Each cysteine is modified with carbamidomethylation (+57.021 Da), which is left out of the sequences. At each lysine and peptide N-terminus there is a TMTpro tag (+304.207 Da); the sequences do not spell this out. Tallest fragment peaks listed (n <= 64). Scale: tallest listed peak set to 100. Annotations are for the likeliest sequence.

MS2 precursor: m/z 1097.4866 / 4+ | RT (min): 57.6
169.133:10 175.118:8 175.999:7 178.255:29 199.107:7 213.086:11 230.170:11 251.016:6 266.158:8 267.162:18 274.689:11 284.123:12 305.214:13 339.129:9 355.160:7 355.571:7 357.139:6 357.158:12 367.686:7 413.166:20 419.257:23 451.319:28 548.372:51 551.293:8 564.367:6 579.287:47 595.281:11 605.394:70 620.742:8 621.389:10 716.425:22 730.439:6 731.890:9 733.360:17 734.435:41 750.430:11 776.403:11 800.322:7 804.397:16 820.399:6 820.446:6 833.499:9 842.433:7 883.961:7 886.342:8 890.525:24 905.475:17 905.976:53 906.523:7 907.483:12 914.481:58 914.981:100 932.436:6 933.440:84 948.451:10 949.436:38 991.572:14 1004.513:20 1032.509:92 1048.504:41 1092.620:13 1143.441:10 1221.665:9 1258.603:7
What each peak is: PD internal 213.086; y(2)++ 274.689; PEG internal 284.123; tag ion 305.214; PGAE internal 355.160; PDGS internal 357.139; VCP internal 357.158; PEGE internal 413.166; b(1) 419.257; y(1) 451.319; y(2) 548.372; a(2) 551.293; b(2) 579.287; y(3) 605.394; y(4)-H2O 716.425; b(4) 733.360; y(4) 734.435; a(5) 776.403; b(5) 804.397; y(5) 833.499; y(6) 890.525; b(6) 933.440; y(7) 991.572; a(7) 1004.513; b(7) 1032.509; y(8) 1092.620; y(9) 1221.665; b(9) 1258.603
Candidate: NCPGAEVPEGECCP[Oxidation]VCPDGSESP[Oxidation]TDQETTGVEGPK
Reliability: 10%
Close rivals: NCPGAEVPEGECCPVCP[Oxidation]DGSESP[Oxidation]TDQETTGVEGPK 10%; NCPGAEVPEGECCP[Oxidation]VCP[Oxidation]DGSESPTDQETTGVEGPK 10%; something unlisted 70%

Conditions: Organism(s): Homo sapiens. Sample details: strain: IMR-90; material: lung fibroblast culture supernatant (secretome); method: TMT multiplexed, Orbitrap Fusion Lumos; extract: tryptic peptides. The proteins had been digested by trypsin.